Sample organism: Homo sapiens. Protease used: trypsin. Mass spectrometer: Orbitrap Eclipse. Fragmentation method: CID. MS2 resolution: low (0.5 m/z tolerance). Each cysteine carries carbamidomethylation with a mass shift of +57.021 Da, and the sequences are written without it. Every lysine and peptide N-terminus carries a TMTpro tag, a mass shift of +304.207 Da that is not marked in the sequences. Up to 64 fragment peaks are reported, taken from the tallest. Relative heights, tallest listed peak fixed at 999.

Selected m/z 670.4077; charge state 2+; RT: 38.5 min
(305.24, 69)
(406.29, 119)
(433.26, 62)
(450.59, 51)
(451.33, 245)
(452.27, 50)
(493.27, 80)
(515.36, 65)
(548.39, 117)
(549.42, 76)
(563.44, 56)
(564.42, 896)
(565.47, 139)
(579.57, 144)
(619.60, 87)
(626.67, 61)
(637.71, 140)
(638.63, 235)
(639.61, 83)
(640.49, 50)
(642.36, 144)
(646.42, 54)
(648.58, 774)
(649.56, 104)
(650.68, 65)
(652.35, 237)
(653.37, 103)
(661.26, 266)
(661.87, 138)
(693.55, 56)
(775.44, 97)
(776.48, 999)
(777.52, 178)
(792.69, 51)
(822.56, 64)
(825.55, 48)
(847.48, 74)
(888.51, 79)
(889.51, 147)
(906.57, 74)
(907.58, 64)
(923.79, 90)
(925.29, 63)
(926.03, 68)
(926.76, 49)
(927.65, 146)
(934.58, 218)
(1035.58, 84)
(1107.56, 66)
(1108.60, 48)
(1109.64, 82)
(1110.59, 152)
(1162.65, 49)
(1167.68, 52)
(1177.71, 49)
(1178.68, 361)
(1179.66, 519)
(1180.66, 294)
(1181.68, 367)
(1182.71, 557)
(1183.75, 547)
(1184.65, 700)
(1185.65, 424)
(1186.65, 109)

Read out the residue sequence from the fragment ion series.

A precursor at m/z 670.4077 with charge 2+ means a neutral mass of 1338.801 Da.

y ladder, read from the C-terminal end, beginning with water plus a proton (19.018):
y1 451.33: +432.31 = K(+304.21)
y2 564.42: +113.09 = L/I
y4 776.48: +212.06 = a gap (could be D + P, or L/I + V, in either order)
y5 847.48: +71.00 = A
y6 934.58: +87.10 = S
Whole peptide (MH+) minus the last y ion: 405.23 = T with the terminal +304.21

Start at 1.007 (a proton) and follow the b series from the N-terminus:
b1 406.29: +405.28 = T with the terminal +304.21
b2 493.27: +86.98 = S
b 889.51: +396.24 = a stretch of undetermined residues
(MH+ - H2O) less the final b ion: 432.29 = K(+304.21)

Sequence with mass gaps: TSA[212.06]LK. Read L as L or I.

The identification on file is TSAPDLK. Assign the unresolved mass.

- PD: calculated 212.080, observed 212.06
Peptide mass: 1338.800 Da (calculated).

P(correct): 98%
Peak labels: 406.29 b1 | 433.26 y1-H2O | 451.33 y1 | 452.27 y1 isotope | 493.27 b2 | 564.42 y2 | 565.47 y2 isotope | 776.48 y4 | 777.52 y4 isotope | 847.48 y5 | 889.51 b6 | 934.58 y6